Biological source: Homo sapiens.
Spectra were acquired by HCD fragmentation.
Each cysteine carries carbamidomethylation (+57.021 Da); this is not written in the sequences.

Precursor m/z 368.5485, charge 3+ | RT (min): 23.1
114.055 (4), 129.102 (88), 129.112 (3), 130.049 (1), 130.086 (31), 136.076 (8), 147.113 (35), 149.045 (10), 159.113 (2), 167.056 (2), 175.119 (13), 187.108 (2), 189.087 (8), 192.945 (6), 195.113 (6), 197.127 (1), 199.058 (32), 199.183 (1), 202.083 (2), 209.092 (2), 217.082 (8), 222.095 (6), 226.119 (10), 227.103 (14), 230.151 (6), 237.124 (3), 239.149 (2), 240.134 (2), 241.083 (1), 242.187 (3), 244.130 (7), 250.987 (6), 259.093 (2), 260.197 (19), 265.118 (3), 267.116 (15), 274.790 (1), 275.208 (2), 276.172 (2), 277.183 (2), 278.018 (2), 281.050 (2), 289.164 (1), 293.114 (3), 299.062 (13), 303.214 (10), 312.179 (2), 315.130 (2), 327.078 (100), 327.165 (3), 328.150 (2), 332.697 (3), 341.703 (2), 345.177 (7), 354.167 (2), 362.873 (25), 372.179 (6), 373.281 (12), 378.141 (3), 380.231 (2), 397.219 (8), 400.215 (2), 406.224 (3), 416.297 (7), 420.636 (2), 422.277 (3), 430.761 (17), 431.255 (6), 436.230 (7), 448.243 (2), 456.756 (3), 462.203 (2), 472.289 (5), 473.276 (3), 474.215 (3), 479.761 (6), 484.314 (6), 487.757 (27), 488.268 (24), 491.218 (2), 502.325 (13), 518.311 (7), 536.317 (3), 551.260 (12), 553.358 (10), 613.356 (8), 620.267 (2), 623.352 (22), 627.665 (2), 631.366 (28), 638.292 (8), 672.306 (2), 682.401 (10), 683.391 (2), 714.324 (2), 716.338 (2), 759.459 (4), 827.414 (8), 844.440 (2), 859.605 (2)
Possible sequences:
1) KDTKEEILK (prob. 99%)
Formula: C48H86N12O17 | Precursor mass error: +0.3 ppm | Intensity explained: 46% | Backbone bonds with an ion: 8 of 8 | Measured neutral mass: 1102.624 Da | Order not shown by the fragments: none
Identified fragments: b2-NH3++ 114.055, y1-H2O 129.102, y1-NH3 130.086, y1 147.113, b2-H2O 226.119, b2-NH3 227.103, y2-H2O 242.187, b2 244.130, y2 260.197, b3-H2O 327.165, b3-NH3 328.150, b3 345.177, internal EEI-H2O 354.167, prec-NH3+++ 362.873, internal EEI 372.179, y3 373.281, y6++ 380.231, y7++ 430.761, b4 473.276, y8-NH3++ 479.761, y4-H2O 484.314, y8++ 488.268, y4 502.325, y5-H2O 613.356, y5 631.366, b6-NH3 714.324, y6 759.459, b7-NH3 827.414, b7 844.440